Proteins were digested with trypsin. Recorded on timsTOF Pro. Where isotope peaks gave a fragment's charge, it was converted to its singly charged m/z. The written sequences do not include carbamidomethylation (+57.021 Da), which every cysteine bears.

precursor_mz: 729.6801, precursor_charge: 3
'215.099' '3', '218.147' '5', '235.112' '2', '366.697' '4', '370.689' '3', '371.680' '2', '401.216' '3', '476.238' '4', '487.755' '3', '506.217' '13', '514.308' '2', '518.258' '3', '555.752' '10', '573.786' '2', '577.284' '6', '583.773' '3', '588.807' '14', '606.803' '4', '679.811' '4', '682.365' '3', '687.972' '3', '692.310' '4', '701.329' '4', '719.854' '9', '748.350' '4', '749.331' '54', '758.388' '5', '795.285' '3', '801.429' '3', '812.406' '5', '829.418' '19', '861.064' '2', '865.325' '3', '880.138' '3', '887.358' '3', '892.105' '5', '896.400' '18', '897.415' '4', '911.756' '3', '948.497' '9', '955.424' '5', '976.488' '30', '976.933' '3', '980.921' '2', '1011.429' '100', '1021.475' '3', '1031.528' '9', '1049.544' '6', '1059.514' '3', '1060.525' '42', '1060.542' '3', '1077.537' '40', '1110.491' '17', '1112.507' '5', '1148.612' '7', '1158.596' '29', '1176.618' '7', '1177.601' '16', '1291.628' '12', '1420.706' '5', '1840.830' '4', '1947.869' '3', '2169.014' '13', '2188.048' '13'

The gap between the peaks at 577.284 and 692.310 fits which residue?
The gap equals 115.026 and corresponds to aspartate (D), which has a residue mass of 115.027.

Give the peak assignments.
218.147 = y2 +AK; 476.238 = y4 +EE; 577.284 = y5 +T; 692.310 = y6 +D; 749.331 = y7 +G; 896.400 = y8 +F; 1011.429 = y9 +N(+0.98); 506.217 = y9^2; 1110.491 = y10 +V; 555.752 = y10^2; 679.811 = y12^2 +FT; 758.388 = b6; 829.418 = b7 +A; 976.488 = b8 +F; 1077.537 = b9 +T; 588.807 = b10^2 +V; 1291.628 = b11 +N(+0.98); 719.854 = b12^2 +F; 1840.830 = b16; 370.689 = b6-H2O^2; 1158.596 = b10-H2O; 976.933 = b17-NH3^2; 801.429 = a7; 948.497 = a8; 1049.544 = a9

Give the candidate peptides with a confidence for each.
KLYHSEAFTVN(+0.98)FGDTEEAK [secure]

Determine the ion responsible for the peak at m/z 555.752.
For m/z 555.752, the assignment is y10^2: the last 10 residues (VNFGDTEEAK), charge 2+.

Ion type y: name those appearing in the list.
y2, y4, y5, y6, y7, y8, y9, y10 and y12.